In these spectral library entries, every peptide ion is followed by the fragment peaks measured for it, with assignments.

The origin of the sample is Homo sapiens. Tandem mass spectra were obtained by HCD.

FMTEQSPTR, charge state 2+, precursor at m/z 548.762
120.081 20 imm F
158.096 2
169.904 1
175.120 6 y1
198.088 2 QS-H2O internal
203.101 3
203.119 54
208.987 1
213.088 2
216.100 3 QS internal
251.122 47 a2
279.117 17 b2
297.158 2
315.166 2
356.193 3 y3-NH3
373.219 11 y3
380.167 2 b3
454.975 14
460.253 21 y4
466.220 3 y8-H2O²⁺
509.253 3
539.751 7 p-H2O²⁺
570.301 2 y5-H2O
571.293 2 y5-NH3
588.311 23 y5
610.293 2
681.334 7
717.356 21 y6
780.400 8
781.405 9
818.403 100 y7
828.393 3
879.474 2
949.447 12 y8
1113.422 2
Estimated probability: 0.99

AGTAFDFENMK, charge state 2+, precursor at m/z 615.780
120.081 23 imm F
127.087 5
129.103 11 y1-H2O
130.087 7 y1-NH3
145.098 11 TA-CO internal
147.113 12 y1
155.082 12 TA-H2O internal
159.077 7 GT internal
173.092 9 TA internal
175.120 4
184.109 19
185.092 5
191.118 8 AF-CO internal
199.181 19
212.104 53 b3-H2O
219.114 4 AF internal
226.119 4
227.176 8
229.130 4
230.114 26 b3
238.120 6
244.166 4
255.146 45
257.126 4
263.103 5 FD internal
273.156 4 a4
276.135 4
278.154 8 y2
283.141 43 b4-H2O
301.152 9 b4
302.151 14
329.194 4
357.251 7
359.173 5
375.168 6 y3-NH3
385.191 6
386.157 4
391.163 4 FEN internal
392.198 20 y3
402.215 11
417.178 4
429.230 4
430.209 14 b5-H2O
503.234 4 y4-H2O
506.189 4 DFEN internal
521.241 14 y4
542.744 20 y9-H2O²⁺
545.240 4 b6-H2O
571.254 3 y10-H2O²⁺
571.324 4
581.343 3
587.318 6
605.841 4
606.775 5 p-H2O²⁺
637.236 5
668.310 49 y5
694.427 4
730.888 4
777.380 7
783.336 75 y6
785.326 6
930.405 100 y7
966.498 10
1001.444 29 y8
Estimated probability: 0.99